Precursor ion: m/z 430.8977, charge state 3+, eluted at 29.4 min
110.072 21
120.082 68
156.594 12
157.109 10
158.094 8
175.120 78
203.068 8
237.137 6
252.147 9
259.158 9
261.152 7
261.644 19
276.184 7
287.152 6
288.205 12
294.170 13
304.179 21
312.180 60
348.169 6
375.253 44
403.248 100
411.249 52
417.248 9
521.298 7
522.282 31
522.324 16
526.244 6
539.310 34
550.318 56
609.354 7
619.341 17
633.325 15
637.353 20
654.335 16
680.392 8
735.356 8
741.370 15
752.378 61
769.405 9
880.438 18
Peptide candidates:
* RFVFSDQVHR, 0.99
Formula: C58H87N19O15 | Theoretical neutral mass: 1289.6629 Da | Precursor mass error: +6.5 ppm | Explained intensity: 90%
Fragment annotation: {"403.248": "b3", "175.120": "y1", "120.082": "immonium F", "752.378": "b6", "312.180": "y2", "550.318": "b4", "411.249": "y3", "375.253": "a3", "539.310": "y4", "522.282": "y4-NH3", "304.179": "b2", "110.072": "immonium H", "637.353": "b5", "261.644": "y4-NH3++", "880.438": "b7", "619.341": "b5-H2O", "654.335": "y5", "522.324": "a4", "741.370": "y6", "294.170": "y2-H2O", "156.594": "y2++", "157.109": "y1-H2O", "735.356": "b6-NH3", "203.068": "internal SD", "158.094": "y1-NH3", "609.354": "a5", "521.298": "y4-H2O", "276.184": "a2", "237.137": "internal VH", "287.152": "b2-NH3"}

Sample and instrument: organism=Homo sapiens. Acquired with HCD fragmentation.